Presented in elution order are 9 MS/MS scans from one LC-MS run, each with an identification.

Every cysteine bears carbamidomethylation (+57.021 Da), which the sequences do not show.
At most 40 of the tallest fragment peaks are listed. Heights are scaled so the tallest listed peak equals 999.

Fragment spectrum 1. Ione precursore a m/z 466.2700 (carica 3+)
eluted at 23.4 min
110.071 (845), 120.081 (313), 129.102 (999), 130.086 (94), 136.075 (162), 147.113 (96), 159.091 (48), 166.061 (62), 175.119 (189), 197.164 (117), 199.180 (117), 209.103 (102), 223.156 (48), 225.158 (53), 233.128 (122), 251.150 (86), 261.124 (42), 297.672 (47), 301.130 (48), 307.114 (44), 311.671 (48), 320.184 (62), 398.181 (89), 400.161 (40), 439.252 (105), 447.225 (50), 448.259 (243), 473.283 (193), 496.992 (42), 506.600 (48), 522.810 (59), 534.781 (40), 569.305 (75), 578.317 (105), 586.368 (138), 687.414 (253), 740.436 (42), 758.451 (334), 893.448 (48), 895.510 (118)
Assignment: KLPYHATLGIQR (confidence 90%)
Intensity explained: 57%
Taxon: Homo sapiens
Annotation:
110.071 (845) H immonium, 120.081 (313) ?, 129.102 (999) ?, 130.086 (94) ?, 136.075 (162) Y immonium, 147.113 (96) ?, 159.091 (48) ?, 166.061 (62) ?, 175.119 (189) y1, 197.164 (117) ?, 199.180 (117) ?, 209.103 (102) HA internal, 223.156 (48) ?, 225.158 (53) b2-NH3, 233.128 (122) PY-CO internal, 251.150 (86) ?, 261.124 (42) PY internal, 297.672 (47) ?, 301.130 (48) YH internal, 307.114 (44) ?, 311.671 (48) b5-NH3^2+, 320.184 (62) b5^2+, 398.181 (89) PYH internal, 400.161 (40) ?, 439.252 (105) y8-H2O^2+, 447.225 (50) ?, 448.259 (243) y8^2+, 473.283 (193) y4, 496.992 (42) ?, 506.600 (48) ?, 522.810 (59) ?, 534.781 (40) ?, 569.305 (75) ?, 578.317 (105) y10^2+, 586.368 (138) y5, 687.414 (253) y6, 740.436 (42) y7-H2O, 758.451 (334) y7, 893.448 (48) ?, 895.510 (118) y8

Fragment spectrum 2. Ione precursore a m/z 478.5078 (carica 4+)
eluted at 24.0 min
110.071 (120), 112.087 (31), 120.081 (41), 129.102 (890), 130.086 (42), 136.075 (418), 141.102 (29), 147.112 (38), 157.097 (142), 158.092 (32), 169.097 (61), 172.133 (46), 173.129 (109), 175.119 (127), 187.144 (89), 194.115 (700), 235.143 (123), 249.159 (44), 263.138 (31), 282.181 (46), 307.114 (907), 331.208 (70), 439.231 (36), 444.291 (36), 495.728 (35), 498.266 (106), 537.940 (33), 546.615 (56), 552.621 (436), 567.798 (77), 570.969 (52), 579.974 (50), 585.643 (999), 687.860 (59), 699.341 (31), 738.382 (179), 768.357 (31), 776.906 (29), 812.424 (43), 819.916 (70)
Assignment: GVVYTTRPLREAETYR (confidence 90%)
Intensity explained: 58%
Taxon: Homo sapiens
Annotation:
110.071 (120) ?, 112.087 (31) R-NH3 immonium, 120.081 (41) ?, 129.102 (890) a2, 130.086 (42) ?, 136.075 (418) Y immonium, 141.102 (29) ?, 147.112 (38) ?, 157.097 (142) b2, 158.092 (32) y1-NH3, 169.097 (61) ?, 172.133 (46) ?, 173.129 (109) ?, 175.119 (127) y1, 187.144 (89) ?, 194.115 (700) ?, 235.143 (123) VY-CO internal, 249.159 (44) ?, 263.138 (31) VY internal, 282.181 (46) ?, 307.114 (907) ?, 331.208 (70) ?, 439.231 (36) y3, 444.291 (36) ?, 495.728 (35) ?, 498.266 (106) y12^3+, 537.940 (33) ?, 546.615 (56) ?, 552.621 (436) y13^3+, 567.798 (77) y9^2+, 570.969 (52) ?, 579.974 (50) ?, 585.643 (999) y14^3+, 687.860 (59) y11-NH3^2+, 699.341 (31) ?, 738.382 (179) y12-NH3^2+, 768.357 (31) y6, 776.906 (29) ?, 812.424 (43) ?, 819.916 (70) y13-NH3^2+

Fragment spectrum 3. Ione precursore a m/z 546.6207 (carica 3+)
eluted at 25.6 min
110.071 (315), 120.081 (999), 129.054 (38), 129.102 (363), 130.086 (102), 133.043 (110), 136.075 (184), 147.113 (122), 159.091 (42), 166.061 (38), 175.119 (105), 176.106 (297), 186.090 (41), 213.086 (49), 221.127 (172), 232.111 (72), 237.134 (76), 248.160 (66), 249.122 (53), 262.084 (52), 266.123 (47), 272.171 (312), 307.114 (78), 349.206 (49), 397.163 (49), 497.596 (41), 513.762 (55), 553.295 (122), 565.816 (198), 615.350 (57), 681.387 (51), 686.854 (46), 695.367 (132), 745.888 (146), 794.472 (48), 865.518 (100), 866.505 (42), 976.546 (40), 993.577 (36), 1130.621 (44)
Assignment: FTCVHQALKGFTTK (confidence 99%)
Intensity explained: 72%
Taxon: Homo sapiens
Annotation:
110.071 (315) H immonium, 120.081 (999) F immonium, 129.054 (38) ?, 129.102 (363) y1-H2O, 130.086 (102) y1-NH3, 133.043 (110) C(cam) immonium, 136.075 (184) ?, 147.113 (122) y1, 159.091 (42) ?, 166.061 (38) ?, 175.119 (105) ?, 176.106 (297) ?, 186.090 (41) ?, 213.086 (49) ?, 221.127 (172) a2, 232.111 (72) ?, 237.134 (76) VH internal, 248.160 (66) y2, 249.122 (53) b2, 262.084 (52) TC internal, 266.123 (47) HQ internal, 272.171 (312) ?, 307.114 (78) ?, 349.206 (49) y3, 397.163 (49) CVH internal, 497.596 (41) y13^3+, 513.762 (55) ?, 553.295 (122) y5, 565.816 (198) y10^2+, 615.350 (57) y11^2+, 681.387 (51) y6, 686.854 (46) ?, 695.367 (132) y12^2+, 745.888 (146) y13^2+, 794.472 (48) y7, 865.518 (100) y8, 866.505 (42) ?, 976.546 (40) y9-NH3, 993.577 (36) y9, 1130.621 (44) y10

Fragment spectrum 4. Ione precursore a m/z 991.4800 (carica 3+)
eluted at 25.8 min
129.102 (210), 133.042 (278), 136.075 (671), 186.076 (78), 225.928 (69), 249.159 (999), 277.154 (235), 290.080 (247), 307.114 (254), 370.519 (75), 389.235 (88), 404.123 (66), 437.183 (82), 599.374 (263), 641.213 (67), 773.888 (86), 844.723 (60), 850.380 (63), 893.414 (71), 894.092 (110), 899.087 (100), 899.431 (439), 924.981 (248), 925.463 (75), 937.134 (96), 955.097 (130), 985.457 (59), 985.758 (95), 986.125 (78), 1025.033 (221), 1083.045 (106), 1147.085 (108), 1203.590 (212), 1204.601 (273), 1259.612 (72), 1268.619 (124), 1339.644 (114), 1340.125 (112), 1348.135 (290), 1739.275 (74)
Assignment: YICENQDSISSKLKECCEKPLLEK with an M+1 precursor (confidence 90%)
Intensity explained: 66%
Taxon: Homo sapiens
Annotation:
129.102 (210) y1-H2O, 133.042 (278) C(cam) immonium, 136.075 (671) Y immonium, 186.076 (78) ?, 225.928 (69) ?, 249.159 (999) a2, 277.154 (235) b2, 290.080 (247) CE internal, 307.114 (254) ?, 370.519 (75) ?, 389.235 (88) y3, 404.123 (66) CEN internal, 437.183 (82) b3, 599.374 (263) y5, 641.213 (67) ?, 773.888 (86) y12^2+, 844.723 (60) ?, 850.380 (63) ?, 893.414 (71) ?, 894.092 (110) ?, 899.087 (100) y22^3+, 899.431 (439) ?, 924.981 (248) y15^2+, 925.463 (75) ?, 937.134 (96) ?, 955.097 (130) ?, 985.457 (59) p-NH3^3+, 985.758 (95) ?, 986.125 (78) ?, 1025.033 (221) y17^2+, 1083.045 (106) ?, 1147.085 (108) ?, 1203.590 (212) y20^2+, 1204.601 (273) ?, 1259.612 (72) y21-NH3^2+, 1268.619 (124) ?, 1339.644 (114) b22-H2O^2+, 1340.125 (112) b22-NH3^2+, 1348.135 (290) y22^2+, 1739.275 (74) ?

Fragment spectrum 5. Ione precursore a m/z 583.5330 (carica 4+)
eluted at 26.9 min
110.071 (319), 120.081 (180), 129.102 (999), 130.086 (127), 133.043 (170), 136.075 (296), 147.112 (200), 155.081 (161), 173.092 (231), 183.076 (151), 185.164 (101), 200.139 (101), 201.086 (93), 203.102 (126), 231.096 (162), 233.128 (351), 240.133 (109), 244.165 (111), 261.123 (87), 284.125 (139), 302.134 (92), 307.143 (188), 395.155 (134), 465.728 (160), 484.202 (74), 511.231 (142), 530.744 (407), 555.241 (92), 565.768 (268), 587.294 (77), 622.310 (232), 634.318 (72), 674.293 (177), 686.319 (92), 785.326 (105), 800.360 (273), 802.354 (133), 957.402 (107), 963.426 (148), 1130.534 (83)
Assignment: EATEAAKCNLLAEKQYGFCK (confidence 99%)
Intensity explained: 67%
Taxon: Homo sapiens
Annotation:
110.071 (319) ?, 120.081 (180) F immonium, 129.102 (999) y1-H2O, 130.086 (127) y1-NH3, 133.043 (170) C(cam) immonium, 136.075 (296) Y immonium, 147.112 (200) y1, 155.081 (161) ?, 173.092 (231) a2, 183.076 (151) b2-H2O, 185.164 (101) ?, 200.139 (101) AK internal, 201.086 (93) b2, 203.102 (126) TE-CO internal, 231.096 (162) TE internal, 233.128 (351) ?, 240.133 (109) ?, 244.165 (111) ?, 261.123 (87) ?, 284.125 (139) b3-H2O, 302.134 (92) b3, 307.143 (188) y2, 395.155 (134) ?, 465.728 (160) y7^2+, 484.202 (74) b5-H2O, 511.231 (142) y4, 530.744 (407) ?, 555.241 (92) b6-H2O, 565.768 (268) y9^2+, 587.294 (77) ?, 622.310 (232) y10^2+, 634.318 (72) y16^3+, 674.293 (177) y5, 686.319 (92) ?, 785.326 (105) y6-NH3, 800.360 (273) ?, 802.354 (133) y6, 957.402 (107) b9-H2O, 963.426 (148) ?, 1130.534 (83) y9

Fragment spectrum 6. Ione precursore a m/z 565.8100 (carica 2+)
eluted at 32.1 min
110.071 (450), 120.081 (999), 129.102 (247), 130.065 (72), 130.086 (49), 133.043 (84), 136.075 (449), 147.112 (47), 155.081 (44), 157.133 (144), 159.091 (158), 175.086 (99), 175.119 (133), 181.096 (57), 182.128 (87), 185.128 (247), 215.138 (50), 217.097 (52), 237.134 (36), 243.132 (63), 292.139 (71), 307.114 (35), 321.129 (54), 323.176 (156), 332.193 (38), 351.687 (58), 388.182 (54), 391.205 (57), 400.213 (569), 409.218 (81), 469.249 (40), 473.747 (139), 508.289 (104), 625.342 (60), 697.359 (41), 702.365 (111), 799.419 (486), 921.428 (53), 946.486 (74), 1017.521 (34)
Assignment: LAFPGHVFSR (confidence 99%)
Intensity explained: 69%
Taxon: Homo sapiens
Annotation:
110.071 (450) H immonium, 120.081 (999) F immonium, 129.102 (247) ?, 130.065 (72) ?, 130.086 (49) ?, 133.043 (84) ?, 136.075 (449) ?, 147.112 (47) ?, 155.081 (44) PG internal, 157.133 (144) a2, 159.091 (158) ?, 175.086 (99) ?, 175.119 (133) y1, 181.096 (57) ?, 182.128 (87) ?, 185.128 (247) b2, 215.138 (50) ?, 217.097 (52) ?, 237.134 (36) HV internal, 243.132 (63) ?, 292.139 (71) PGH internal, 307.114 (35) ?, 321.129 (54) ?, 323.176 (156) y5^2+, 332.193 (38) b3, 351.687 (58) y6^2+, 388.182 (54) ?, 391.205 (57) y3-H2O, 400.213 (569) y7^2+, 409.218 (81) y3, 469.249 (40) ?, 473.747 (139) y8^2+, 508.289 (104) y4, 625.342 (60) ?, 697.359 (41) ?, 702.365 (111) y6, 799.419 (486) y7, 921.428 (53) ?, 946.486 (74) y8, 1017.521 (34) y9

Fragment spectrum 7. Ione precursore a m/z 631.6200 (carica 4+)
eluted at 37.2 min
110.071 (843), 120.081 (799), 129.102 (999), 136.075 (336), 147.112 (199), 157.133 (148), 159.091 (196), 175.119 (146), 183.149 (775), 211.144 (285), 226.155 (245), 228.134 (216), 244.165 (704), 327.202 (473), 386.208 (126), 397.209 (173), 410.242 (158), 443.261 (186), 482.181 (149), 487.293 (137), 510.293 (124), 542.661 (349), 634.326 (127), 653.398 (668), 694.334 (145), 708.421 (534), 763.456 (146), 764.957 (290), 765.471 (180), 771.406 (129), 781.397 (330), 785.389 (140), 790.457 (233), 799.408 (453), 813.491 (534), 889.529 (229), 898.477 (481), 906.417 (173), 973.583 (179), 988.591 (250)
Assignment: INLHSSFVPLGELKVVHPLAQPK (confidence 99%)
Intensity explained: 82%
Taxon: Homo sapiens
Annotation:
110.071 (843) H immonium, 120.081 (799) F immonium, 129.102 (999) y1-H2O, 136.075 (336) ?, 147.112 (199) y1, 157.133 (148) ?, 159.091 (196) ?, 175.119 (146) ?, 183.149 (775) PL-CO internal, 211.144 (285) PL internal, 226.155 (245) y2-H2O, 228.134 (216) b2, 244.165 (704) y2, 327.202 (473) y6^2+, 386.208 (126) ?, 397.209 (173) PLGE internal, 410.242 (158) PLAQ internal, 443.261 (186) y4, 482.181 (149) ?, 487.293 (137) ?, 510.293 (124) PLGEL internal, 542.661 (349) y15^3+, 634.326 (127) b6-H2O, 653.398 (668) y6, 694.334 (145) ?, 708.421 (534) y13^2+, 763.456 (146) ?, 764.957 (290) y14^2+, 765.471 (180) ?, 771.406 (129) ?, 781.397 (330) b7-H2O, 785.389 (140) ?, 790.457 (233) y7, 799.408 (453) b7, 813.491 (534) y15^2+, 889.529 (229) y8, 898.477 (481) b8, 906.417 (173) ?, 973.583 (179) ?, 988.591 (250) y9

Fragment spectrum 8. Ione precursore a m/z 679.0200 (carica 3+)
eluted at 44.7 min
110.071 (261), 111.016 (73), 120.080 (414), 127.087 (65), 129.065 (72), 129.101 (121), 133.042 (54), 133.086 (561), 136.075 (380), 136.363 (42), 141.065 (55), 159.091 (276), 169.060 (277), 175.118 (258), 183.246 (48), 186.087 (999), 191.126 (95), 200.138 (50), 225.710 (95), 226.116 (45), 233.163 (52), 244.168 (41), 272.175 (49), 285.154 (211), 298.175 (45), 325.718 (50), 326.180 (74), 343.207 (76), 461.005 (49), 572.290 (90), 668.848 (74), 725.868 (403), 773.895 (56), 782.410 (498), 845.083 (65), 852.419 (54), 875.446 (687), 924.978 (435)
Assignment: GQVWINGFNLGRYWPAR with an M+1 precursor (confidence 90%)
Intensity explained: 71%
Taxon: Homo sapiens
Annotation:
110.071 (261) ?, 111.016 (73) ?, 120.080 (414) F immonium, 127.087 (65) ?, 129.065 (72) ?, 129.101 (121) ?, 133.042 (54) ?, 133.086 (561) ?, 136.075 (380) Y immonium, 136.363 (42) ?, 141.065 (55) ?, 159.091 (276) W immonium, 169.060 (277) b2-NH3, 175.118 (258) y1, 183.246 (48) ?, 186.087 (999) b2, 191.126 (95) ?, 200.138 (50) ?, 225.710 (95) ?, 226.116 (45) ?, 233.163 (52) ?, 244.168 (41) ?, 272.175 (49) ?, 285.154 (211) b3, 298.175 (45) ?, 325.718 (50) ?, 326.180 (74) y3-NH3, 343.207 (76) y3, 461.005 (49) ?, 572.290 (90) ?, 668.848 (74) y11^2+, 725.868 (403) y12^2+, 773.895 (56) y13-NH3^2+, 782.410 (498) y13^2+, 845.083 (65) ?, 852.419 (54) ?, 875.446 (687) y14^2+, 924.978 (435) y15^2+

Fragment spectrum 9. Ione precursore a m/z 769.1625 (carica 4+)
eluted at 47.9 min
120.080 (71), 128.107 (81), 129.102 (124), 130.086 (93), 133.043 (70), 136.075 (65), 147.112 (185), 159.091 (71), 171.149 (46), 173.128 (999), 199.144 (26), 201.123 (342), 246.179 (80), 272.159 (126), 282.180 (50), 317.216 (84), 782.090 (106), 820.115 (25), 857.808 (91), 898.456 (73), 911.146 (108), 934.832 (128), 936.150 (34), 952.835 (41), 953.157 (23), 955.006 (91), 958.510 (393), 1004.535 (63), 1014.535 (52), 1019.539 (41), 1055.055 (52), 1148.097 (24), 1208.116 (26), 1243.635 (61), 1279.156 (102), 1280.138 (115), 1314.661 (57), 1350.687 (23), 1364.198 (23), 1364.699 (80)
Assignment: TVAACNLPIVRGPCRAFIQLWAFDAVK (confidence 90%)
Intensity explained: 71%
Taxon: Homo sapiens
Annotation:
120.080 (71) F immonium, 128.107 (81) ?, 129.102 (124) y1-H2O, 130.086 (93) y1-NH3, 133.043 (70) C(cam) immonium, 136.075 (65) ?, 147.112 (185) y1, 159.091 (71) W immonium, 171.149 (46) ?, 173.128 (999) a2, 199.144 (26) ?, 201.123 (342) b2, 246.179 (80) y2, 272.159 (126) b3, 282.180 (50) ?, 317.216 (84) y3, 782.090 (106) y20^3+, 820.115 (25) ?, 857.808 (91) y22^3+, 898.456 (73) ?, 911.146 (108) y23^3+, 934.832 (128) y24^3+, 936.150 (34) ?, 952.835 (41) ?, 953.157 (23) ?, 955.006 (91) ?, 958.510 (393) y25^3+, 1004.535 (63) ?, 1014.535 (52) ?, 1019.539 (41) ?, 1055.055 (52) ?, 1148.097 (24) ?, 1208.116 (26) ?, 1243.635 (61) ?, 1279.156 (102) ?, 1280.138 (115) ?, 1314.661 (57) ?, 1350.687 (23) ?, 1364.198 (23) ?, 1364.699 (80) ?

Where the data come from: In terms of species, the sample is from Homo sapiens. Sample conditions: material: urine; clinical group: healthy; extract: protein fraction (ultrafiltration retentate, digested); fraction: fraction 7-9; method: LC-MS/MS, Q Exactive. Fragmentation used: HCD.